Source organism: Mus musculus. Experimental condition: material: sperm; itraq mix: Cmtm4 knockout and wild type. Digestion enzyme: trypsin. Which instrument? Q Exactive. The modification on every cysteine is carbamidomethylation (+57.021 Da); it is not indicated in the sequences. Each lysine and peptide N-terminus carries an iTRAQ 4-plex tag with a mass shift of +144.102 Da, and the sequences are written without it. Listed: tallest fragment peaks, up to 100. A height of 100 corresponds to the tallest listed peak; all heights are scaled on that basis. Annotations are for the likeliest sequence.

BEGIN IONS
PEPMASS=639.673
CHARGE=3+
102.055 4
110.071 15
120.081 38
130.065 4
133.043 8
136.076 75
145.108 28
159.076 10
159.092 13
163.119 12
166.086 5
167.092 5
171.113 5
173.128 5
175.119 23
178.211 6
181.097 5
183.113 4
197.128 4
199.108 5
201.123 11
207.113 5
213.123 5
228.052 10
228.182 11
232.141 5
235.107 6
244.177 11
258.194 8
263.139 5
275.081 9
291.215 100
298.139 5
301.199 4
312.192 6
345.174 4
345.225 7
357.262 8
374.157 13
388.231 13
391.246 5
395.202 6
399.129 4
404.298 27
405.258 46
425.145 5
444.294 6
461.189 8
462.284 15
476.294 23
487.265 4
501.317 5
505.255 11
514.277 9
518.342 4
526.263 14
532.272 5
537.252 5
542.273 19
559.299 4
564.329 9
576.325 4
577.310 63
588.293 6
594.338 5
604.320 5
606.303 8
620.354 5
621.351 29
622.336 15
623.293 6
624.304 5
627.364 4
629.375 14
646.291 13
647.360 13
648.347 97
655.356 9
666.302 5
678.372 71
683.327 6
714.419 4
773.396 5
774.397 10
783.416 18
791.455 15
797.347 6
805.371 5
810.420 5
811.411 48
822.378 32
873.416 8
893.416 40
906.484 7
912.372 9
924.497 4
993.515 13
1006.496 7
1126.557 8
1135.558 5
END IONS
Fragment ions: 291.22 -> y1 +K, 404.30 -> y2 +I, 564.33 -> y3 +C, 621.35 -> y4 +G, 678.37 -> y5 +G, 791.46 -> y6 +L, 906.48 -> y7 +D, 993.52 -> y8 +S, 244.18 -> b1 +V, 391.25 -> b2 +F, 462.28 -> b3 +A, 577.31 -> b4 +N[Deamidated], 648.35 -> b5 +A, 811.41 -> b6 +Y, 924.50 -> b7 +L, 1126.56 -> b9 +SD, 604.32 -> y4-NH3, 559.30 -> b4-H2O, 620.35 -> a5, 783.42 -> a6, 171.11 -> internal-LG, 173.13 -> internal-LS-CO, 183.11 -> internal-LS-H2O, 201.12 -> internal-LS, 207.11 -> internal-AY-CO, 235.11 -> internal-AY, 275.08 -> internal-GGC, 120.08 -> Imm-F, 133.04 -> Imm-C(cam), 136.08 -> Imm-Y, 145.11 -> cleaved tag
Leading candidate: VFAN[Deamidated]AYLSDLGGCIK
Match confidence: firm
PTMs: deamidation on N4; Formula: C81[13C]6H137N19[15N]2O25S; Calculated monoisotopic mass: 1915.9957 Da; Share of listed intensity explained: 54%; Cleavages seen: 14 of 14; From protein: Aldehyde dehydrogenase 1A1 (Aldh1a1, P24549); Protein positions: 114-128; Species: Mus musculus; Neutral mass: 1915.997 Da; Order not shown by the fragments: none